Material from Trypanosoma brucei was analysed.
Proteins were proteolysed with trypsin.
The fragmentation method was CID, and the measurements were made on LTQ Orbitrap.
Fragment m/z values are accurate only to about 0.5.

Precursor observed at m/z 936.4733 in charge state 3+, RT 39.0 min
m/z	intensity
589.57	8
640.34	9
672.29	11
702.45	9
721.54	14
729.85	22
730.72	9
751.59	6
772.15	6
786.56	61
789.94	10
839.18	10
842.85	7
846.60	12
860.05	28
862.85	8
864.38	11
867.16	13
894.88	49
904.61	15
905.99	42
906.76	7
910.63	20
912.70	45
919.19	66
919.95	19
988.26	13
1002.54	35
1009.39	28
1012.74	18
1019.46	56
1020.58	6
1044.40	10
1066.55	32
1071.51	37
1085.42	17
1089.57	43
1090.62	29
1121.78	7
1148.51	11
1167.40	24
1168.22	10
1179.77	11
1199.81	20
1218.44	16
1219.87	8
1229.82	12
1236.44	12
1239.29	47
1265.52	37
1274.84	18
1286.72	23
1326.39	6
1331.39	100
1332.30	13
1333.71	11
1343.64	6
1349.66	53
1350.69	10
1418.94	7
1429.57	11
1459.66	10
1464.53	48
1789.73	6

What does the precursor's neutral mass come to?
Applying (m/z − 1.00728) × 3 yields 2806.398 Da.

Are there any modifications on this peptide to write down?
Negative.

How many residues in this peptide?
It has 27 residues.

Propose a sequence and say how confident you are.
ATSLTDSNPTTFLDPNILSNDGTTALK (99%)

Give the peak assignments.
y13++ 672.29; y14++ 729.85; y15++ 786.56; y16++ 860.05; b17++ 894.88; y17++ 910.63; b10+ 988.26; y19++ 1009.39; y10+ 1019.46; y10+ 13C 1020.58; y20++ 1066.55; b11-H2O+ 1071.51; b11+ 1089.57; b11+ 13C 1090.62; y22++ 1167.40; b23-H2O++ 1179.77; b12-H2O+ or y23++ 1218.44; b12+ 1236.44; b24++ 1239.29; b25-H2O++ or y24-H2O++ 1265.52; y24++ or b25++ 1274.84; b26++ 1331.39; y13+ 1343.64; b13+ 1349.66; b13+ 13C 1350.69; b14+ 1464.53

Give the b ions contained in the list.
b10, b11, b12, b13, b14, b17, b24 and b26.